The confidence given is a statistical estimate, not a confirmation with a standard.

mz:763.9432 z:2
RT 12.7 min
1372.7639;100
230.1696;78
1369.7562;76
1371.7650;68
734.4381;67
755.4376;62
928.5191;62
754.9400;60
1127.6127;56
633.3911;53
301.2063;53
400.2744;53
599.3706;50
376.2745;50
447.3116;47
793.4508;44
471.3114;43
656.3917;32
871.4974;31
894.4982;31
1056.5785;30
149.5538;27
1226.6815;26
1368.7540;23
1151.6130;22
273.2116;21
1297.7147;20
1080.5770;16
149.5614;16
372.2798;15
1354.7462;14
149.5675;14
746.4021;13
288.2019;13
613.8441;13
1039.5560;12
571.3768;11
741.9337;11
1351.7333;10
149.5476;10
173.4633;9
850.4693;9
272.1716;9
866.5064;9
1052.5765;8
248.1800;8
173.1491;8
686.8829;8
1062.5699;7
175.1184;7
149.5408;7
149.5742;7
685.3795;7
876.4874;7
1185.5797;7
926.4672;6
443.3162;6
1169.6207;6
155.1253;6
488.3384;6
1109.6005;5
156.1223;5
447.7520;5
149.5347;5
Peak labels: {"376.2745": "y1+ +K(+229.16)", "447.3116": "y2+ +A", "633.3911": "y3+ +W", "734.4381": "y4+ +T", "871.4974": "y5+ +H", "928.5191": "y6+ +G", "1056.5785": "y7+ +Q", "1127.6127": "y8+ +A", "1226.6815": "y9+ +V", "613.8441": "y9++", "301.2063": "b1+ +(+229.16)-A", "400.2744": "b2+ +V", "471.3114": "b3+ +A", "599.3706": "b4+ +Q", "656.3917": "b5+ +G", "793.4508": "b6+ +H", "894.4982": "b7+ +T", "447.7520": "b7++", "1080.5770": "b8+ +W", "1151.6130": "b9+ +A", "1039.5560": "y7-NH3+", "1109.6005": "y8-H2O+", "876.4874": "b7-H2O+", "1062.5699": "b8-H2O+", "273.2116": "a1+", "372.2798": "a2+", "443.3162": "a3+", "571.3768": "a4+", "866.5064": "a7+", "1052.5765": "a8+", "754.9400": "parent-H2O++", "755.4376": "parent-NH3++", "230.1696": "whole tag"}
Rank 1: (+229.16)-AVAQGHTWAK(+229.16)
Confidence in the match: 0.99
PTMs: a TMT 6/10/11-plex tag on the N-terminus and a TMT 6/10/11-plex tag on K10 | Mass error: -3.4 ppm | Explained intensity: 67% | Backbone bonds with an ion: 9 of 9 | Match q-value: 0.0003 | Protein: V-type proton ATPase catalytic subunit A (CTHT_0027860, G0S792) | Residues: 752-761

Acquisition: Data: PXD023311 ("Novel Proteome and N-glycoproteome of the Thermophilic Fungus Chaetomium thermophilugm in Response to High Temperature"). Material from Thermochaetoides thermophila was analysed. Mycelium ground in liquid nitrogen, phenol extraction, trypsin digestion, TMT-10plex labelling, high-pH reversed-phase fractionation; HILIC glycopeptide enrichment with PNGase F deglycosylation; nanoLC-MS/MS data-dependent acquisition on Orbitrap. Experimental condition: strain: CGMCC 3.17990; material: mycelium; medium: CCM medium; time: 3 days growth; temperature: 30, 50 and 55 °C mixed in one TMT set; fraction: 1. Proteolytic enzyme: trypsin. Mass spectrometer: Q Exactive Plus. Fragmentation method: HCD.